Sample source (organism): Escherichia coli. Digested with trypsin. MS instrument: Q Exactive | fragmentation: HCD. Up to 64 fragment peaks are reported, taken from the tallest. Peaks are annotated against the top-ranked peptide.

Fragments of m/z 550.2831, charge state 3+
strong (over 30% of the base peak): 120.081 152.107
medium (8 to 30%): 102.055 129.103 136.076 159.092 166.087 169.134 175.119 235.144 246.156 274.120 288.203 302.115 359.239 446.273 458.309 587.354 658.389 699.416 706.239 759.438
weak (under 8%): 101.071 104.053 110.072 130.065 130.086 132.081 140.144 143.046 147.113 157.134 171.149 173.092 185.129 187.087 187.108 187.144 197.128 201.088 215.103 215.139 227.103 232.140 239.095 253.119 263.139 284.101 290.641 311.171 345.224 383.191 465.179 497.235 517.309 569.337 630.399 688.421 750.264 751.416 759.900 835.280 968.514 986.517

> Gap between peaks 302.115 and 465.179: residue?
Between the peaks lies a gap of 163.064, matching tyrosine (Y), for which the residue mass is 163.063.

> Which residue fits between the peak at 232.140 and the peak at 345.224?
The gap amounts to 113.084; the matching residue is leucine or isoleucine (L/I) at residue mass 113.084.

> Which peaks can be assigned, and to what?
175.12 -> y1, 136.08 -> imm(Y), 302.12 -> b2, 274.12 -> a2, 699.42 -> y6, 446.27 -> y4, 159.09 -> imm(W), 465.18 -> b3, 284.10 -> b2-H2O, 232.14 -> y2, 986.52 -> y9, 345.22 -> y3, 968.51 -> y9-H2O

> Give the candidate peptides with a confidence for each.
DWYVVDATGK(+68.03)TLGR
Confidence in the match: 0.99

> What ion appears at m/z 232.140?
The peak at m/z 232.140 belongs to y2, i.e. the last 2 residues (GR), charge 1+.

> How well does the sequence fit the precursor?
The mass error is +1.1 ppm, as the calculated m/z is 550.2825.